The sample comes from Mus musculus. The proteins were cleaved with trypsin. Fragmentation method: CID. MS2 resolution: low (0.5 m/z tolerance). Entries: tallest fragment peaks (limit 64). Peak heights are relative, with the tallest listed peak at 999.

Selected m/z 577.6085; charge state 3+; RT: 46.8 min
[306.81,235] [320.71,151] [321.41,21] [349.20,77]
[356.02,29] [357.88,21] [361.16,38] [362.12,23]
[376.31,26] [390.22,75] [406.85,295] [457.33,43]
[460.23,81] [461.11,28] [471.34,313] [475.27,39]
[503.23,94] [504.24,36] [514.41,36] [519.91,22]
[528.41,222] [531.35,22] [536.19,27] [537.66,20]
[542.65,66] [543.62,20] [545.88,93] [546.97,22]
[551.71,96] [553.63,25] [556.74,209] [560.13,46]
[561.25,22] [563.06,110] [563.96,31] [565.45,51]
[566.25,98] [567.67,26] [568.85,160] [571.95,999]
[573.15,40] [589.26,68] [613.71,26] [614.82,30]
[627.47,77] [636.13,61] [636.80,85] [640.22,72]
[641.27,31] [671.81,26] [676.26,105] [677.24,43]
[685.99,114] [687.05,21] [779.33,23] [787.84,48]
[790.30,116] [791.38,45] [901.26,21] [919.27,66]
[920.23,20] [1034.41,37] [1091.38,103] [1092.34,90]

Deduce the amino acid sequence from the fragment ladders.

For the precursor at m/z 577.6085 in charge state 3+, the neutral mass is 1729.804 Da.

y fragments, read from the C-terminus, starting with one water and one proton (19.018):
y2 361.16: +342.14 = maybe R + W; order not shown
y3 460.23: +99.07 = V
y4 589.26: +129.03 = E
y5 676.26: +87.00 = S
y6 790.30: +114.04 = N
y8 1034.41: +244.11 = maybe D + E, or F + P, or L/I + M, or M(+15.99) + P; order not shown
y9 1091.38: +56.97 = G
Gap from the last y ion to MH+: 639.43 = a gap that this step does not resolve

b series from the N-terminal end, starting value H+ (1.007):
b1 390.22: +389.21 = C(+57.02) with the terminal +229.16
b2 503.23: +113.01 = L/I
b3 640.22: +136.99 = H

Result: [TMT6plex]-C[Carbamidomethyl]LHG{244.11}NSEV{342.14}, incomplete where a mass is shown. Leu and Ile weigh the same, so both are written L.

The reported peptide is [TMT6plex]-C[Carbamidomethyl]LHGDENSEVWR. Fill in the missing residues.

DE weighs 244.070, for the gap of 244.11.
WR weighs 342.180, for the gap of 342.14.
Its calculated mass is 1729.805 Da, and the precursor gives 1729.804.

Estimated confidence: 99%
Explained peaks: 320.71 [b3^2], 361.16 [y2], 390.22 [b1], 406.85 [b5^2], 460.23 [y3], 461.11 [y3+i], 471.34 [b6^2], 475.27 [a2], 503.23 [b2], 504.24 [b2+i], 528.41 [b7^2], 589.26 [y4], 614.82 [y10^2], 640.22 [b3], 641.27 [b3+i], 676.26 [y5], 677.24 [y5+i], 685.99 [b10^2], 790.30 [y6], 791.38 [y6+i], 1034.41 [y8], 1091.38 [y9], 1092.34 [y9+i]